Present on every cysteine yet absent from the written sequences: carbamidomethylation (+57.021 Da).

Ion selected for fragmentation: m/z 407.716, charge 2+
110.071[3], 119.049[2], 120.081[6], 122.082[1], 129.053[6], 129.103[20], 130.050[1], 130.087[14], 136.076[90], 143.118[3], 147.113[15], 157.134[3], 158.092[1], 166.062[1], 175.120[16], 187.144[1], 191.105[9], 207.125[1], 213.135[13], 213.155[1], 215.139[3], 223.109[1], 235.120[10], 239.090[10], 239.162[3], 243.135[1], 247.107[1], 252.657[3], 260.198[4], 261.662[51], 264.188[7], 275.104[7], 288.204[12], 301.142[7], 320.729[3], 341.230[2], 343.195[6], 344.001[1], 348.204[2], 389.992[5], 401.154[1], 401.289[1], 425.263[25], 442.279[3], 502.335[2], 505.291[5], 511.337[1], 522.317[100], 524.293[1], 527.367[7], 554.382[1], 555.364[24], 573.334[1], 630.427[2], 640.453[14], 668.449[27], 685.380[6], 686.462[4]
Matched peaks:
522.317: y4
136.076: Imm-Y
261.662: y4^2
425.263: y3
175.120: y1
288.204: y2
235.120: internal-PH
275.104: b2-H2O
343.195: y5^2
685.380: y5
505.291: y4-NH3
110.071: Imm-H
348.204: internal-PHL
130.050: b1
158.092: y1-NH3
207.125: internal-PH-CO
Call: (+42.01)-SYPHLR (very high)
Modified residues: acetylation on the N-terminus; Theoretical neutral mass: 813.4133 Da; Matched intensity: 59%; Cleavages seen: 5 of 5; Species: Homo sapiens

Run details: The sample was obtained from Homo sapiens. Protein cleavage by trypsin. Acquired with HCD fragmentation.